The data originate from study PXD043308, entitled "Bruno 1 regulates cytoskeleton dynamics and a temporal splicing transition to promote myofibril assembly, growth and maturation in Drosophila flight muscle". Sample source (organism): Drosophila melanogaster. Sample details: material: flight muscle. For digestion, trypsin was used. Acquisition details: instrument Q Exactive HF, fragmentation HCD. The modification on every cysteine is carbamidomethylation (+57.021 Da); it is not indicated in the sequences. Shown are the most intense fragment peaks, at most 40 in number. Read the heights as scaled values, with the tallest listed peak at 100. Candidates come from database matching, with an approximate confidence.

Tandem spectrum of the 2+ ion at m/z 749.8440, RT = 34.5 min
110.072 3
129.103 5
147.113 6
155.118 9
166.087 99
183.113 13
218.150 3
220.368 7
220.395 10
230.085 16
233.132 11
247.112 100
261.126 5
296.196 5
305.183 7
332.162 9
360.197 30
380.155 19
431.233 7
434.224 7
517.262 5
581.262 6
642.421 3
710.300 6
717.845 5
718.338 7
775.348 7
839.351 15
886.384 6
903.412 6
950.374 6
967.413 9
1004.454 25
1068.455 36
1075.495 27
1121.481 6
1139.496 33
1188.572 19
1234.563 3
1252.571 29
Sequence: VM[Oxidation]IATQEEM[Oxidation]ESAK (0.99)
PTMs: oxidation on M2 and oxidation on M9
Calculated mass: 1497.6691 Da
Matched intensity: 72%
Bonds covered: 11 of 12
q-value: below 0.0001
Taxon: Drosophila melanogaster
Precursor neutral mass: 1497.673 Da
Order not shown by the fragments: V1-M2
Explained peaks:
129.103	y1-18
147.113	y1
183.113	b2-64
218.150	y2
233.132	int. M[Oxidation]I-28
247.112	b2
261.126	int. M[Oxidation]I
296.196	b3-64
305.183	y3
332.162	int. M[Oxidation]IA
360.197	b3
431.233	b4
434.224	y4
517.262	y5-64
581.262	y5
710.300	y6
717.845	parent-64(2+)
775.348	y7-64
839.351	y7
903.412	y8-64
950.374	y8-17
967.413	y8
1004.454	y9-64
1068.455	y9
1075.495	y10-64
1121.481	y10-18
1139.496	y10
1188.572	y11-64
1234.563	y11-18
1252.571	y11